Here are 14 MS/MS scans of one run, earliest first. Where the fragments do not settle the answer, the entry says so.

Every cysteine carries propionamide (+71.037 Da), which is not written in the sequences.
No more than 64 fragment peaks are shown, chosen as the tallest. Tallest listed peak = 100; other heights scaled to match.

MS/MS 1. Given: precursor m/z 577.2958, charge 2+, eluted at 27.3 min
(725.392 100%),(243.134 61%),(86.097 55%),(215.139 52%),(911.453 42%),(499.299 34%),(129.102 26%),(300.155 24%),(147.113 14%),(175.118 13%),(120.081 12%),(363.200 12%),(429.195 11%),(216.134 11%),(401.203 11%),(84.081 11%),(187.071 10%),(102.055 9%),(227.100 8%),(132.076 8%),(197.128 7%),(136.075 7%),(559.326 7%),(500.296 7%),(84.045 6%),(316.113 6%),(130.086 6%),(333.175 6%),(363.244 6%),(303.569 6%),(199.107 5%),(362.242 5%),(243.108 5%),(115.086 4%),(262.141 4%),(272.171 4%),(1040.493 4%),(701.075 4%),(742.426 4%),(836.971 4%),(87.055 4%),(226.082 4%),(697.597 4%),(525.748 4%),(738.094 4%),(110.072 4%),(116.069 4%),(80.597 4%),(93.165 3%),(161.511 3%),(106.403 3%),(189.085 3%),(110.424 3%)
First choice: LEGEPEPQVR, secure, 99%
Precursor error: -0.4 ppm
Cleavage: one end was not made by the enzyme
Peaks accounted for:
84.045: imm. E-H2O
86.097: imm. L/I
102.055: imm. E
175.118: y1
187.071: EG internal
199.107: EP-CO internal
215.139: a2
227.100: EP internal
243.134: b2
300.155: b3
316.113: EGE internal
363.200: y6 2+
401.203: a4
429.195: b4
499.299: y4
725.392: y6
911.453: y8
1040.493: y9

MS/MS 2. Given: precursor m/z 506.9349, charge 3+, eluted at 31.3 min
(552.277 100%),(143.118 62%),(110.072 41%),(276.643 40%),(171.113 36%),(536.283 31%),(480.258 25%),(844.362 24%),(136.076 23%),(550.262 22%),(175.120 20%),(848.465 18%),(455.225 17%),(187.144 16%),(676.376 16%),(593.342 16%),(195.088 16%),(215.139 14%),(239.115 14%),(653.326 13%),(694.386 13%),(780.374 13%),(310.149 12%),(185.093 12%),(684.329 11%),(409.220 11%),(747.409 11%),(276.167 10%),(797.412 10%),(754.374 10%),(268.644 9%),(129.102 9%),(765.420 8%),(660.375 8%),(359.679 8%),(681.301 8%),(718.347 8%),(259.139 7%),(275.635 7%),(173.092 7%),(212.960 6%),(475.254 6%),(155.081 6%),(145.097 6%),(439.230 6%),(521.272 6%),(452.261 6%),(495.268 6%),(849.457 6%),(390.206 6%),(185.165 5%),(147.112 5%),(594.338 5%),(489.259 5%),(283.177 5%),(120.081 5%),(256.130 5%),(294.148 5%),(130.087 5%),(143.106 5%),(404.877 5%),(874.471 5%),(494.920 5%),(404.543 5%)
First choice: AVTHALTATTP[Oxidation]YTR, favoured, 70%
Peaks accounted for:
110.072: imm. H
136.076: imm. Y
143.118: a2
145.097: TA-CO internal
155.081: TA-H2O internal
171.113: b2
173.092: TA internal
175.120: y1
187.144: LT-CO internal
215.139: LT internal
239.115: TH internal
259.139: y2-NH3
276.167: y2
276.643: y4 2+
310.149: THA internal
409.220: b4
439.230: y3
452.261: a5
475.254: b10-H2O 2+
480.258: b5
552.277: y4
593.342: b6
653.326: y5
676.376: b7-H2O
694.386: b7
747.409: b8-H2O
754.374: y6
765.420: b8
848.465: b9-H2O

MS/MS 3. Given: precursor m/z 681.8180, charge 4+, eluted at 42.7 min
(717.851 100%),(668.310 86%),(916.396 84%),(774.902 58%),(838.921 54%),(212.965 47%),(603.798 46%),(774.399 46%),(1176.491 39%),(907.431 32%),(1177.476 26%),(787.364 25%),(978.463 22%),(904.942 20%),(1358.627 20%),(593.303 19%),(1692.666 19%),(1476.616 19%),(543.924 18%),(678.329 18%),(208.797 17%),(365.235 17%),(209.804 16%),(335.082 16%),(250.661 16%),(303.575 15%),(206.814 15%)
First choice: KGEDQTQEMELVETRPSGDGNFQK selected as M+1, probable, 90%
Peaks accounted for:
593.303: y5
603.798: y11 2+
668.310: y12 2+
717.851: y13 2+
774.399: y14 2+
774.902: y14 2+ iso1
787.364: b7
838.921: y15 2+
916.396: b8
1176.491: b10

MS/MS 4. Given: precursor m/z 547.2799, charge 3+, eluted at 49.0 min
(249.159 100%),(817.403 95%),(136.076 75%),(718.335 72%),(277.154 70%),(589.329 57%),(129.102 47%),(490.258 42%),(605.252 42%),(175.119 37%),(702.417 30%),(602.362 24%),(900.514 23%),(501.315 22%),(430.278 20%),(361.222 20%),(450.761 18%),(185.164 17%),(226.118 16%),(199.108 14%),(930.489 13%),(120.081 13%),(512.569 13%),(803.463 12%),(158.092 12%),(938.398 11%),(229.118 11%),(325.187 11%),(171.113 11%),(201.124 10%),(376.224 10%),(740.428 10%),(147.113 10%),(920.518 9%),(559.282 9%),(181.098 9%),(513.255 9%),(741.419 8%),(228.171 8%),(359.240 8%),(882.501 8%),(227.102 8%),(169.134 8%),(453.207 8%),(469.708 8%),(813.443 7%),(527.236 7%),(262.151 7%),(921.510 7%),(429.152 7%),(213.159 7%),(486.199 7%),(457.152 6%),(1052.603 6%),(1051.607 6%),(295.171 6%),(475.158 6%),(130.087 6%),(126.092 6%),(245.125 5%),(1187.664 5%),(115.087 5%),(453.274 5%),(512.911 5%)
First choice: LDSHPCVDVTAAALR selected as M+1, probable, 90%
Peaks accounted for:
158.092: y1-NH3
175.119: y1
201.124: a2
229.118: b2
359.240: y3
430.278: y4
453.207: b4
469.708: b8 2+
501.315: y5
602.362: y6
938.398: b8

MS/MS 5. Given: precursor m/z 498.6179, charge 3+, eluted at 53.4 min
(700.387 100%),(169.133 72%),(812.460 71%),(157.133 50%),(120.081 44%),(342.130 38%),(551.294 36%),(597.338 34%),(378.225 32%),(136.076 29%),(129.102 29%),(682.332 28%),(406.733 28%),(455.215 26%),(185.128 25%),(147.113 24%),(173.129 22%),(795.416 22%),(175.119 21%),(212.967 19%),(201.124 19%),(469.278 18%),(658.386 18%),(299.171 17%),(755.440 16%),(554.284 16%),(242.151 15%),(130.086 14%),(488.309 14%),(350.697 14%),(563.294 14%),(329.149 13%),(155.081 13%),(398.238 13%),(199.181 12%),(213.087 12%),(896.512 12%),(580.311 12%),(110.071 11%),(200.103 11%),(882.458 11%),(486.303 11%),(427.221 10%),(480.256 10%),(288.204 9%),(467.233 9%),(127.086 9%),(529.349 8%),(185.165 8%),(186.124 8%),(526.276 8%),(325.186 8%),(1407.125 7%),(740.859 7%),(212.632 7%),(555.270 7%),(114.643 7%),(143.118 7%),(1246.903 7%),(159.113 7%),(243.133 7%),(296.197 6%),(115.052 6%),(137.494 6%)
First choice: VGLQAQPVPDEIVK selected as M+1, probable, 90%
Peaks accounted for:
129.102: a2
130.086: y1-NH3
147.113: y1
299.171: GLQ internal
325.186: QPV internal
342.130: PDE internal
350.697: y6 2+
398.238: b4
455.215: PDEI internal
469.278: b5
488.309: y4
554.284: PDEIV internal
580.311: b6-NH3
597.338: b6
700.387: y6
896.512: y8

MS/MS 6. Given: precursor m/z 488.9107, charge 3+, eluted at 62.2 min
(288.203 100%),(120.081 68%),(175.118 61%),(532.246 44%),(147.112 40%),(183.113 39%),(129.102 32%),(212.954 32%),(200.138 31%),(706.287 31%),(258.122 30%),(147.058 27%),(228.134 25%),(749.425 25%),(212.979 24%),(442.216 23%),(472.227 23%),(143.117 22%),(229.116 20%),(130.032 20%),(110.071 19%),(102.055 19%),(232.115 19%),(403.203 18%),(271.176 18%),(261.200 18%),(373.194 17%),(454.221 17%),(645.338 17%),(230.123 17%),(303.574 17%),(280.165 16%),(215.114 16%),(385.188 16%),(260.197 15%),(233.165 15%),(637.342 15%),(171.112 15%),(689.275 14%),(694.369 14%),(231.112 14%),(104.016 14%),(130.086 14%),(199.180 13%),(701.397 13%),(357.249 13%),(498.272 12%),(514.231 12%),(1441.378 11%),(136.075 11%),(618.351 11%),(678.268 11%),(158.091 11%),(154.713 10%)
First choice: LPCIFICENNR selected as M+1, secure, 99%
Peaks accounted for:
102.055: imm. E
120.081: imm. F
158.091: y1-NH3
175.118: y1
385.188: b3
403.203: y3
498.272: b4
514.231: y4-H2O
532.246: y4
645.338: b5
706.287: y5

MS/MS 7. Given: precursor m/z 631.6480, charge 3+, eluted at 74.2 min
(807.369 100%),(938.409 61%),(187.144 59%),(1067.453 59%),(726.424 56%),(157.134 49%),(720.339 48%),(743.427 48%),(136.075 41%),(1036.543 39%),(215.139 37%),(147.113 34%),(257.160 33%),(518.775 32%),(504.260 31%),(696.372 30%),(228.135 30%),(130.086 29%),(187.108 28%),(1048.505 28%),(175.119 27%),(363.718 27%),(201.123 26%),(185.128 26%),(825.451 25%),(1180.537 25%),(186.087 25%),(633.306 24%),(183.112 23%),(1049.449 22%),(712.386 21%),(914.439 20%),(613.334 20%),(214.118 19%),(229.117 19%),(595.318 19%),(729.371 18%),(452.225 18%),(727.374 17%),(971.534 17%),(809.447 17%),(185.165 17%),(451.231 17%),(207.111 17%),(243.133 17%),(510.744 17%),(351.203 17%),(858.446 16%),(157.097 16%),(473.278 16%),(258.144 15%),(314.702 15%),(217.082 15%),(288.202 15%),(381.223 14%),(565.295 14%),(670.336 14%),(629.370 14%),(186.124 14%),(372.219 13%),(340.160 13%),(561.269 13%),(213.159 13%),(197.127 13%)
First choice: GAGVTLNVLEMSSEDLEK selected as M+1, secure, 99%
Peaks accounted for:
130.086: y1-NH3
147.113: y1
186.087: b3
228.135: AGV internal
258.144: y2-H2O
504.260: y4
595.318: b7-H2O
613.334: b7
633.306: y5
720.339: y6
807.369: y7
938.409: y8
1049.449: y9-H2O
1067.453: y9
1180.537: y10

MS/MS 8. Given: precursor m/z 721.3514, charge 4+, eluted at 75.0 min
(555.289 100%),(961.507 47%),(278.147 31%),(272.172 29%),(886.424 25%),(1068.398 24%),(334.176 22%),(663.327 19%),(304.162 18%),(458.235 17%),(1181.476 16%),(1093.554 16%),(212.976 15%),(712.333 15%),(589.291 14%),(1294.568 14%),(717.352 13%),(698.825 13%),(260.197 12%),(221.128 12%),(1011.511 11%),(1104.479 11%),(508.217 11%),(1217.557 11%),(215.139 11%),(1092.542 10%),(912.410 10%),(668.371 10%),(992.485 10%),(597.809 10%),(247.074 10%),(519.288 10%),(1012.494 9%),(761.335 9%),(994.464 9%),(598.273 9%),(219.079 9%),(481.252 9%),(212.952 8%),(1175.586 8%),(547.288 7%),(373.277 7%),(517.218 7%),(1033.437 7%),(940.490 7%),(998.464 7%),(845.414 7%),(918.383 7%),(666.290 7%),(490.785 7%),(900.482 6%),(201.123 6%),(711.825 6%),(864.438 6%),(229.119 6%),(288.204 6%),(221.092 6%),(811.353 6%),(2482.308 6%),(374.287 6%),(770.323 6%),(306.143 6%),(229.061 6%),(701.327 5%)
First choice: TFGYNTIDVVPAYEHYANSALPGEPR selected as M+1, probable, 90%
Peaks accounted for:
221.128: a2
272.172: y2
278.147: y5 2+
306.143: b3
458.235: y4
555.289: y5
666.290: b6-H2O
668.371: y6
712.333: y13-NH3 2+
886.424: y16 2+
912.410: b8
940.490: y9
1011.511: y10
1092.542: b10-H2O
1093.554: b10-H2O iso1

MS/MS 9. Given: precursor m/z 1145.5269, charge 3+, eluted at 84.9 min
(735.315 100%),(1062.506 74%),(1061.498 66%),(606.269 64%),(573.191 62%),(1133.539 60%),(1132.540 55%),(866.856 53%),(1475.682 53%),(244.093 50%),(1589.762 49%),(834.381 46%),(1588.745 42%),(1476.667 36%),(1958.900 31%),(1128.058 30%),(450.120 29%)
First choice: QM[Oxidation]GQEIGNELDEQNEIIDDLANLVENTDEK selected as M+2, uncertain, 45%
Peaks accounted for:
244.093: NE internal
573.191: b5-NH3
606.269: y5
735.315: y6
834.381: y7
1061.498: y9
1062.506: y9 iso1
1132.540: y10
1133.539: y10 iso1
1475.682: y13
1588.745: y14

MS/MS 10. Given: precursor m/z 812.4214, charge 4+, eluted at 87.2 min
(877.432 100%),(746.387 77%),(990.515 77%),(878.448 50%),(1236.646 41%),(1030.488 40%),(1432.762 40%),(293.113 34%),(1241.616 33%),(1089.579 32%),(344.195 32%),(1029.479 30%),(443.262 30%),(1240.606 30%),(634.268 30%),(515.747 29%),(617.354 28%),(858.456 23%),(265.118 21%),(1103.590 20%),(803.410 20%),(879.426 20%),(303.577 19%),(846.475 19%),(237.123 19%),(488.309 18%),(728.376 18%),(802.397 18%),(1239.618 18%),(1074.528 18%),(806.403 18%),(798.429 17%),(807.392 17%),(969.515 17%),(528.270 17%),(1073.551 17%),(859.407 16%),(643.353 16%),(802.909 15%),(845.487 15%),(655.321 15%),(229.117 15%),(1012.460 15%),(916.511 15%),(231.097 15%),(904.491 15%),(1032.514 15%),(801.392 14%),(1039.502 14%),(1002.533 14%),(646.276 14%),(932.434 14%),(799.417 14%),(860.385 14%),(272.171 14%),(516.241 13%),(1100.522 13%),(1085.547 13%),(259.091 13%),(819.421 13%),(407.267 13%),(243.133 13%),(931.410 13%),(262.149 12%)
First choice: IVTESLNTSQYTYEIAPVFVLMEEEVLK selected as M+1, probable, 85%
Peaks accounted for:
344.195: PVF internal
443.262: PVFV internal
488.309: y4
617.354: y5
728.376: y6-H2O
746.387: y6
858.456: b8
859.407: y7-H2O
877.432: y7
990.515: y8
1073.551: b10
1089.579: y9
1236.646: y10
1432.762: y12

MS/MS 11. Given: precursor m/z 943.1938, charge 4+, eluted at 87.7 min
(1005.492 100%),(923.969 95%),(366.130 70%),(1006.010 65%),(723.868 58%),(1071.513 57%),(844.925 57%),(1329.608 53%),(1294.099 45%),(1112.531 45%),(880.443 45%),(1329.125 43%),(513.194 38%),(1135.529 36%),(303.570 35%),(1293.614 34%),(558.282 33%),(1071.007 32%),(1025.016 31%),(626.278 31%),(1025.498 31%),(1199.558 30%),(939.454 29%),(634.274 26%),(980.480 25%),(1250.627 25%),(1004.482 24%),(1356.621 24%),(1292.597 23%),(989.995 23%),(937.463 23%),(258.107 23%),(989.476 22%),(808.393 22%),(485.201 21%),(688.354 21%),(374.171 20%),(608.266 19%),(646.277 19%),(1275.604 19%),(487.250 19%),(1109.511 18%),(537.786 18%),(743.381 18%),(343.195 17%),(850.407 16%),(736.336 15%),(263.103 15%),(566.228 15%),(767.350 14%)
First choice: SYDFLPEFLASTQEMYSAELASVDFLRAPEDAR selected as M+1, favoured, 65%; else SYDFLPEFLASTQ[Deamidated]EMYSAELASVDFLRAPEDAR, outside chance, 20%
A deamidated peptide is hard to tell from a heavier isotope of the unmodified one.
Peaks accounted for for the first candidate:
258.107: QE internal
263.103: DF internal
366.130: b3
374.171: PEF internal
485.201: a4
487.250: FLPE internal
513.194: b4
537.786: y9 2+
608.266: b5-H2O
626.278: b5
688.354: y12 2+
723.868: y13 2+
844.925: y15 2+
880.443: y16 2+
923.969: y17 2+
1005.492: y18 2+
1071.007: y19 2+
1071.513: y19 2+ iso1
1112.531: b9
1135.529: y20 2+
1199.558: y21 2+
1293.614: y23 2+
1329.125: y24 2+

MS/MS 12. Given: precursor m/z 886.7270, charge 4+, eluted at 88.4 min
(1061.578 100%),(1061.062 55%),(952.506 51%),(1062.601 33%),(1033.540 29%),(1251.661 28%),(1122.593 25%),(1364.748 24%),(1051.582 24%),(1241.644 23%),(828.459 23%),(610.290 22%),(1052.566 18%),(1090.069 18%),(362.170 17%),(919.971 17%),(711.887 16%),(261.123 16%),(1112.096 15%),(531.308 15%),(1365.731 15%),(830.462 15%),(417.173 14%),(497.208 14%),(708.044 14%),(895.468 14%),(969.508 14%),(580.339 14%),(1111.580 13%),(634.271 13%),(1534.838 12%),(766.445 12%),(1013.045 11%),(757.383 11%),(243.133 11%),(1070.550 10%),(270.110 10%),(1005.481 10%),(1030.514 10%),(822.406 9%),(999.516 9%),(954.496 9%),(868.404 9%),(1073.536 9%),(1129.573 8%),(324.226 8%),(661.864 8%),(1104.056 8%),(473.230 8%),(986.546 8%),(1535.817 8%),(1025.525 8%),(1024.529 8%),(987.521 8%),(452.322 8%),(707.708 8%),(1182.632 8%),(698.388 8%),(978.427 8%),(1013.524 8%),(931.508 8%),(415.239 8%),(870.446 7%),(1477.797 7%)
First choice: SGTHNIKPLLPYTPGFDVAGIIEAVGESVSAFKK selected as M+1, probable, 90%
Peaks accounted for:
243.133: IE internal
261.123: PY internal
324.226: PLL internal
362.170: PYT internal
417.173: PGFD internal
452.322: IKPL internal
497.208: b5
531.308: b10 2+
580.339: y5
610.290: b6
707.708: y21 3+
708.044: y21 3+ iso1
711.887: b13 2+
766.445: y7
919.971: b17 2+
931.508: b9-NH3
952.506: y9
969.508: b18 2+
1024.529: b20-H2O 2+
1033.540: b20 2+
1051.582: y10
1061.062: y21 2+
1090.069: b21 2+
1111.580: y22 2+
1241.644: y24 2+
1251.661: y12
1364.748: y13
1477.797: y14
1534.838: y15

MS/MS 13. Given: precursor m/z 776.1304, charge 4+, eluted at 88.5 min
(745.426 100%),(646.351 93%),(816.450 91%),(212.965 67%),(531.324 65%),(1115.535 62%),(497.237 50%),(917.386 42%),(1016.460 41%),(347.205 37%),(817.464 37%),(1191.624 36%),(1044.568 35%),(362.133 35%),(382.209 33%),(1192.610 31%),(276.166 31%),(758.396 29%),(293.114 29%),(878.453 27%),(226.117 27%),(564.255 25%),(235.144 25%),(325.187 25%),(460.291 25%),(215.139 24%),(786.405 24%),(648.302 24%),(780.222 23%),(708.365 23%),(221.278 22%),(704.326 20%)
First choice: QEYPQGVDVVYESVGGAMFDLAVDALATR selected as M+1, probable, 90%
Peaks accounted for:
226.117: PQ internal
276.166: y2
293.114: EY internal
347.205: y3
382.209: PQGV internal
460.291: y4
497.237: PQGVD internal
531.324: y5
646.351: y6
745.426: y7
816.450: y8
917.386: b8
1016.460: b9
1044.568: y10
1115.535: b10
1191.624: y11

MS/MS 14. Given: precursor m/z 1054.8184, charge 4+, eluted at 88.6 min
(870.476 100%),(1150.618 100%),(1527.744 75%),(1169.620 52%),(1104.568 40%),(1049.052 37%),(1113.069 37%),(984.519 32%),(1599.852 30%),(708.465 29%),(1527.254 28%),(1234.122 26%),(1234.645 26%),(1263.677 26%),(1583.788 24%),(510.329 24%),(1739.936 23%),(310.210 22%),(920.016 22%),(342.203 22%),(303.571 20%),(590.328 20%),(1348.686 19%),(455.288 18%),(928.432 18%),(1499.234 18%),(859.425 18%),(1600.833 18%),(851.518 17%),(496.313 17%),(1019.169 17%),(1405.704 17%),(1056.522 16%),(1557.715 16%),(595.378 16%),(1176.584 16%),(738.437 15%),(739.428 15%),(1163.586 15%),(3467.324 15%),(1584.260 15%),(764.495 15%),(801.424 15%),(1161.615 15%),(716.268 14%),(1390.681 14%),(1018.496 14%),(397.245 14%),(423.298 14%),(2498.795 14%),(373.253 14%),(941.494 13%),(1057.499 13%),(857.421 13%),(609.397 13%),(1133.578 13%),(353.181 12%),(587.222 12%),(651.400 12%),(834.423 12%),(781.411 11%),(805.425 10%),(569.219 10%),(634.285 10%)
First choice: VVSPVLILDLIGGEDDLELQEEVPLEHLPESVLHDVVR selected as M+1, probable, 90%
Peaks accounted for:
310.210: PVL internal
342.203: ILD internal
373.253: y3
397.245: SPVL internal
423.298: PVLI internal
455.288: LILD internal
590.328: PLEHL internal
595.378: b6
651.400: PVLILD internal
708.465: b7
738.437: y6
870.476: y15 2+
920.016: y16 2+
984.519: y17 2+
1018.496: y27 3+
1049.052: y18 2+
1104.568: y19-NH3 2+
1113.069: y19 2+
1133.578: y10-NH3
1150.618: y10
1169.620: y20 2+
1234.122: y21 2+
1405.704: y24 2+
1527.254: y27 2+
1527.744: y27 2+ iso1
1583.788: y28 2+
1739.936: y15

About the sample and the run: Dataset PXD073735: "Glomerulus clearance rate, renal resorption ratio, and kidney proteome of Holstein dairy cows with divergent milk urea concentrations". The sample under study is from Bos taurus. Protease used: trypsin. The mass spectrometer was Q Exactive HF.